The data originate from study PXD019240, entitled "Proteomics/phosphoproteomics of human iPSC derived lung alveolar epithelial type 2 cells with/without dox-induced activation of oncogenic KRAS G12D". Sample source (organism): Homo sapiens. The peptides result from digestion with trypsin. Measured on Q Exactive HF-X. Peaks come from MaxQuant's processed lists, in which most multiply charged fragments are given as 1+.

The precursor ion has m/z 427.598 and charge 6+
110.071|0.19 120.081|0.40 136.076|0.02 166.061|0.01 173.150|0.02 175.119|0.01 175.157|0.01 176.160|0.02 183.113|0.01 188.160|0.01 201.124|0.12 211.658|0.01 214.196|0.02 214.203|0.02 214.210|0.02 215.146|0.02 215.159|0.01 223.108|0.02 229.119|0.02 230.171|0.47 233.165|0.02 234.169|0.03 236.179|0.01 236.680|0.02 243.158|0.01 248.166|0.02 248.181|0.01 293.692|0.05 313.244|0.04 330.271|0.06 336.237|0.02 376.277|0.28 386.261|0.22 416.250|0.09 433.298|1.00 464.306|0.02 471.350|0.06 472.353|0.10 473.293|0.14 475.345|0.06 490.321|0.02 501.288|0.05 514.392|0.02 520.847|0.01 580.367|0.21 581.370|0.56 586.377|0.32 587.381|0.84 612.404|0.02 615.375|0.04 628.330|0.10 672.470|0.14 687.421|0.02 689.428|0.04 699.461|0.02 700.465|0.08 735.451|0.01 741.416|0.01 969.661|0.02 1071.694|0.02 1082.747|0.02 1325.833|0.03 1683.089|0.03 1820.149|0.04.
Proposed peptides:
1) [+229.1629]-WPDLHK[+229.1629]NELK[+229.1629]HVK[+229.1629], 0.90
Calculated monoisotopic mass: 2559.5461 Da
Backbone bonds with an ion: 10 of 12
Source protein: Mothers against decapentaplegic homolog 4 (SMAD4, Q13485)
Position in protein: 101-113
Residues whose order the peaks leave open: P2-D3, N7-E8
Fragment ions: 110.071 -> imm. H; 230.171 -> intact tag; 376.277 -> y1; 416.250 -> b1; 475.345 -> y2; 612.404 -> y3; 628.330 -> b3; 741.416 -> b4; 969.661 -> y4; 1082.747 -> y5; 1325.833 -> y7; 1683.089 -> y8; 1820.149 -> y9